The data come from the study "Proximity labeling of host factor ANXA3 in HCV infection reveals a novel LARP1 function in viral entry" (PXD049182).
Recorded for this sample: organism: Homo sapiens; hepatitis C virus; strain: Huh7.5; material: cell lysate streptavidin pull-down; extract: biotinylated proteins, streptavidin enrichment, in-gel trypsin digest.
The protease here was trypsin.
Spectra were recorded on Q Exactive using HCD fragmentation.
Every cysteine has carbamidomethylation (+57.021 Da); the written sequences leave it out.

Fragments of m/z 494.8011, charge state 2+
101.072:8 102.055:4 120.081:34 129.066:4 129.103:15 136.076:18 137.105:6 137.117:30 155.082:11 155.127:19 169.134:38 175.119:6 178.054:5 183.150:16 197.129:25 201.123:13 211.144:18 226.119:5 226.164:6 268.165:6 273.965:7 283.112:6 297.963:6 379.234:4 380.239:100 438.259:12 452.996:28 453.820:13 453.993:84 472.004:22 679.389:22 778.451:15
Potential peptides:
  LPVALDPGAK(+8.01) | very strong, 99%
Theoretical neutral mass: 987.5844 Da
Backbone bonds with an ion: 6 of 9
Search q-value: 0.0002
Source protein: Dolichyl-diphosphooligosaccharide--protein glycosyltransferase subunit 1 (RPN1, P04843)
Position in protein: 117-126
Order not fixed by the main ion series: A4-D6, P7-G8
Peak annotations: [(155.127, "y1 +K(+8.01)"), (226.164, "y2 +A"), (380.239, "y4 +PG"), (679.389, "y7 +ALD"), (778.451, "y8 +V"), (438.259, "y9(2+) +P"), (211.144, "b2 +LP"), (137.117, "y1-18"), (183.150, "a2"), (226.119, "internal PGA"), (268.165, "internal PVA")]